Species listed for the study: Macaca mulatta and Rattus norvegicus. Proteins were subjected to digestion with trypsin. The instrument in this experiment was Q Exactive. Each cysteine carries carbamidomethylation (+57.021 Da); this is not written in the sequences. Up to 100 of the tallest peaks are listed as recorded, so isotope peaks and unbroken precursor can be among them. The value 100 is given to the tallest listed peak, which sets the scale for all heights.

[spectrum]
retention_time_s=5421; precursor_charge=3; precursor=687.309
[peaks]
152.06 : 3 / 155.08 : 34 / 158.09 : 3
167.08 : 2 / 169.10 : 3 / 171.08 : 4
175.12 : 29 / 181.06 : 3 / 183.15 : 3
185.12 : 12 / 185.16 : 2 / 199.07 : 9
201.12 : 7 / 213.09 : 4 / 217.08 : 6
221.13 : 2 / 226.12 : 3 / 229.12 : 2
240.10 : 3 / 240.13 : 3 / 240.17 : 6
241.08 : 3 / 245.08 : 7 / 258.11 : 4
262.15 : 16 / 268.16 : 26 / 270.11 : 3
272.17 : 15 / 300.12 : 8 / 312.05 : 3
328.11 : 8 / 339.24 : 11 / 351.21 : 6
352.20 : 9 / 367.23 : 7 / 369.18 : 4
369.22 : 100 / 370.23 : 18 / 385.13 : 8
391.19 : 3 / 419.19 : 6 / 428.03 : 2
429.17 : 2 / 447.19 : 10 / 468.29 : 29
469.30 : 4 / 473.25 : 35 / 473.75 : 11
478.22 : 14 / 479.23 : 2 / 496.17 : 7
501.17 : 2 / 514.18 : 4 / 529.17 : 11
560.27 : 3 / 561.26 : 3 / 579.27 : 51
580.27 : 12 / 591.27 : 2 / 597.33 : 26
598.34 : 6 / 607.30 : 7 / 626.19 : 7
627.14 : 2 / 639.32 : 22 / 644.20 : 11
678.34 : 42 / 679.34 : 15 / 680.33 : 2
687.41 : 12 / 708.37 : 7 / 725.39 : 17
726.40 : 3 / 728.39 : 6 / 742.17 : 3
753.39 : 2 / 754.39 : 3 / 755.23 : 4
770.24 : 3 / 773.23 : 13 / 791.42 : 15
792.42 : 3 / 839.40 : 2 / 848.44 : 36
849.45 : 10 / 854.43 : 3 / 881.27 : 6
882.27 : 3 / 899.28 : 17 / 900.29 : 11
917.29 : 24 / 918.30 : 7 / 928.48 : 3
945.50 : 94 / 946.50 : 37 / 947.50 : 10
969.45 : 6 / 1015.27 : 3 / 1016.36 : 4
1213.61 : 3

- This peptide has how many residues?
  Number of residues: 18.

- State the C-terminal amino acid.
  Arginine (R).

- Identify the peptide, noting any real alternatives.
  ESTFLDEGPDDEQEVPPR
Confidence in the match: 99%

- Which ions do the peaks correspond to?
  y3 369.22, y4 468.29, y1 175.12, y5 597.33, y3 iso1 370.23, y6 725.39, y2 272.17, y3(2+) 185.12, b4-H2O 447.19, b2-H2O 199.07, y3-NH3 352.20, int PDD 328.11, b3-H2O 300.12, int GPDD 385.13, y6-NH3 708.37, y5 iso1 598.34, b2 217.08, y3-H2O 351.21, y4 iso1 469.30, y1-NH3 158.09, y7 854.43, y6 iso1 726.40, int GPD 270.11, b5-H2O 560.27, y10(2+) 591.27

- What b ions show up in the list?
  b2.